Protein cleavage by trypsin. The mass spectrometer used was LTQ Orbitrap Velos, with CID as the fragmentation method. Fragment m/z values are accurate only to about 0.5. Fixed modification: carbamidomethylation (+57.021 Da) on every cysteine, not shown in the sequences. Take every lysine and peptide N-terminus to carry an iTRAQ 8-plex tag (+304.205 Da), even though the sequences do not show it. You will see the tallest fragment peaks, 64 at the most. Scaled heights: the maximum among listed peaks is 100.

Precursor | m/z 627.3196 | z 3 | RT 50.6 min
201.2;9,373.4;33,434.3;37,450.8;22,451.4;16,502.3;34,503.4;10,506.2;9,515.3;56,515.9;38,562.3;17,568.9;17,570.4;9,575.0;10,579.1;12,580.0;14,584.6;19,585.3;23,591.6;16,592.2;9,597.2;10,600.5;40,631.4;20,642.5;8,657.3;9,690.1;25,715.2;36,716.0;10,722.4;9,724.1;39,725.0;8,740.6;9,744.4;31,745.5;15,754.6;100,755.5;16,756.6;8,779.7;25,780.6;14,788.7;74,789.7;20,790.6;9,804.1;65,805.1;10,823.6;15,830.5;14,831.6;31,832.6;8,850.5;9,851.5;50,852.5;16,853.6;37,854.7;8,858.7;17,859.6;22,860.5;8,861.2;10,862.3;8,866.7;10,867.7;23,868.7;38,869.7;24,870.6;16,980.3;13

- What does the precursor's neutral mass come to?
  Mass (neutral) 1878.937 Da, computed as (m/z − 1.00728) × 3.

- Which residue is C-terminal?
  Arginine (R).

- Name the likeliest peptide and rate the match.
  EQCEERIEEVVR (99%)

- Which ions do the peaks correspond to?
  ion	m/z
y3	373.4
b1	434.3
y7^2	450.8
y4	502.3
y4 isotope	503.4
y8^2	515.3
b2	562.3
b6^2	568.9
y9^2	580.0
y5	631.4
b8^2	690.1
b3	722.4
y11^2	724.1
y6	744.4
y6 isotope	745.5
b9^2	754.6
b10^2	804.1
b4	851.5
b4 isotope	852.5
b11^2	853.6

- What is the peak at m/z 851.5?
  The signal at m/z 851.5 is annotated b4: the first 4 residues (EQCE), charge 1+.

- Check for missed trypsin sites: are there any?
  Missed cleavage count: 1; located after R6.

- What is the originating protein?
  Golgi membrane protein 1 (Golm1, A0ABK0M4C4, Rattus norvegicus), residues 244 to 255; number of other genes with the same peptide: 1.

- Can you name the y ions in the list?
  y3, y4, y5, y6, y7, y8, y9 and y11.